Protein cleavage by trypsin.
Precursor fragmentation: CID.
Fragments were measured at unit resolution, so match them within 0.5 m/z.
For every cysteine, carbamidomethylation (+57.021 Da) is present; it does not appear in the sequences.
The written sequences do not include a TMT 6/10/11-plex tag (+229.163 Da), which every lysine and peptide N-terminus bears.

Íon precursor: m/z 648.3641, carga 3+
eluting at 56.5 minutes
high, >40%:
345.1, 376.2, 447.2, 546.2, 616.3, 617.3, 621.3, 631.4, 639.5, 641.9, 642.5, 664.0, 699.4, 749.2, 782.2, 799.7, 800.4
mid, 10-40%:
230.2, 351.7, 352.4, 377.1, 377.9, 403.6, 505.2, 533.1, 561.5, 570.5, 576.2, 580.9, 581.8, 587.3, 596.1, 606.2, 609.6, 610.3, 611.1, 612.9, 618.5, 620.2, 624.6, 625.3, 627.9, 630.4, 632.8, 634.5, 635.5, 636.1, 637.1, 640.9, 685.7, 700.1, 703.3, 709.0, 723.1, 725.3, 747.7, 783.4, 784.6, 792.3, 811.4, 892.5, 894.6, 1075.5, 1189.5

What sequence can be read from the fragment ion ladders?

The precursor sits at m/z 648.3641 with charge 3+, so the neutral mass is 1942.070 Da.

y series, read from the C-terminus, beginning at water plus a proton (19.018):
y1 376.2: +357.2 = K(+229.16)
y2 447.2: +71.0 = A
y3 546.2: +99.0 = V
y4 617.3: +71.1 = A
y6 811.4: +194.1 = maybe G + H, or P + P; order not shown
Remainder from the last y ion to MH+: 1131.7 = a gap that this step does not resolve

Beginning at a proton (1.007), read the b ions from the N-terminus:
b1 345.1: +344.1 = D with the terminal +229.16
b? 596.1: +251.0 = maybe H + N; order not shown
b? 725.3: +129.2 = E
b? 782.2: +56.9 = G
b? 1075.5: +293.3 = maybe H + R; order not shown
b? 1189.5: +114.0 = tentatively N, or G + G

b 1075.5 plus y 811.4 differs from the neutral mass plus two protons by 57.2 = G
b 1189.5 plus y 811.4 differs from the neutral mass plus two protons by 56.8 = G
b 1189.5 plus y 617.3 differs from the neutral mass plus two protons by 137.3 = H

Putting the steps together: D(251.0 Da)EG(293.3 Da)GGHAVAK. This is not a full sequence.

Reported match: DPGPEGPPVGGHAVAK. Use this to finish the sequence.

251.0 Da is PGP, whose residues add up to 251.127.
293.3 Da is PPV, whose residues add up to 293.174.
Total: 1942.068 Da calculated, 1942.070 Da from the precursor.

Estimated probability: 99%
What each peak is:
b1	345.1
y1	376.2
y1 iso1	377.1
y5++	377.9
y2	447.2
y9++	533.1
y3	546.2
y10++	581.8
b4	596.1
y11++	610.3
y4	617.3
prec-H2O+++	642.5
b12++	664.0
b13++	699.4
y13++	723.1
b5	725.3
b14++	749.2
b6	782.2
b15++	784.6
y15++	800.4
y6	811.4
b9	1075.5
b11	1189.5